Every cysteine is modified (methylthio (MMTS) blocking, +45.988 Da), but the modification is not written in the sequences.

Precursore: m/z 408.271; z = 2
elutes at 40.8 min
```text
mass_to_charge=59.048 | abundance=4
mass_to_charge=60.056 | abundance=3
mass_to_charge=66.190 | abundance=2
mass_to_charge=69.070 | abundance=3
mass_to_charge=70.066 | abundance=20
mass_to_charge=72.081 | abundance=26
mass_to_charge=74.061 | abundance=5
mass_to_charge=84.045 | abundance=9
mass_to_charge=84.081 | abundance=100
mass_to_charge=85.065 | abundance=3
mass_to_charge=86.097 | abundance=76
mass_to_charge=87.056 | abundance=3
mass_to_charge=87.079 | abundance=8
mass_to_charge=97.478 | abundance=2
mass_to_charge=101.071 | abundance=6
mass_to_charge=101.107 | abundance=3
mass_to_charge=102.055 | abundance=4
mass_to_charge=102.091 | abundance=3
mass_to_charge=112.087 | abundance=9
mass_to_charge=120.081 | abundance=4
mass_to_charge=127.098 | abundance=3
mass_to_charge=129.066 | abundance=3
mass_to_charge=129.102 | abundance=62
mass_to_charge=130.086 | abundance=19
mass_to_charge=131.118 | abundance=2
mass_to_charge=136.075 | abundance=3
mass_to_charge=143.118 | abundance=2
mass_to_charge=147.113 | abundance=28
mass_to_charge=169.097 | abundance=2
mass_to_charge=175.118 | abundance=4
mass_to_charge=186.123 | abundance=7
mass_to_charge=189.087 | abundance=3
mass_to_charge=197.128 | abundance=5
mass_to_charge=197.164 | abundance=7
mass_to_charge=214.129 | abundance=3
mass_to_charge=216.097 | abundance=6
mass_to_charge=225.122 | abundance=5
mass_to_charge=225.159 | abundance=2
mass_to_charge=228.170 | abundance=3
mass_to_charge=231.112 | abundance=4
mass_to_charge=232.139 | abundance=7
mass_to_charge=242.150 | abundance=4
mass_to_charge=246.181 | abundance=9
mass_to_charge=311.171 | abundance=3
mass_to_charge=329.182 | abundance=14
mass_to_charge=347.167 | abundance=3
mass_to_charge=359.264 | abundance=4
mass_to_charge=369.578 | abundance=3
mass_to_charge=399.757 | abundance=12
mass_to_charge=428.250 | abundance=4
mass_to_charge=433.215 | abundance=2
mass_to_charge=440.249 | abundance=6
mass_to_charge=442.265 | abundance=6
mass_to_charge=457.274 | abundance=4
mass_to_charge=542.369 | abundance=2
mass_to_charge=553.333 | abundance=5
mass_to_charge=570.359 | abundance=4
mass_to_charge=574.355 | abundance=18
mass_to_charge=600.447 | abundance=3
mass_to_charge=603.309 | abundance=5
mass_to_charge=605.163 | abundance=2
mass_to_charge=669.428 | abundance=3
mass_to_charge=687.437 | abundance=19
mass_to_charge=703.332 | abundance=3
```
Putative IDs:
#1 KLSQLVK (0.99)
Formula: C37H70N10O10; Matched intensity: 73%; Bonds covered: 5 of 6; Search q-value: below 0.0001; Neutral mass: 814.527 Da; Residues the ladder does not order: S3-Q4
Ions assigned:
147.113: y1 +K
246.181: y2 +V
359.264: y3 +L
574.355: y5 +SQ
687.437: y6 +L
457.274: b4
570.359: b5 +L
669.428: b6 +V
129.102: y1-H2O
130.086: y1-NH3
228.170: y2-H2O
225.159: b2-NH3
440.249: b4-NH3
553.333: b5-NH3
101.107: a1
399.757: p-NH3++
311.171: internal LSQ-H2O
329.182: internal LSQ
428.250: internal SQLV
442.265: internal LSQL
72.081: immonium V
84.045: immonium Q-NH3
84.081: immonium K-NH3
86.097: immonium L/I
101.071: immonium Q

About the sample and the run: The sample was sourced from Saccharomyces cerevisiae. The sample: material: whole cell lysate, affinity pulldown eluate; medium: YPD; time: mid-exponential phase. Digestion protease: trypsin. Source instrument: Q Exactive.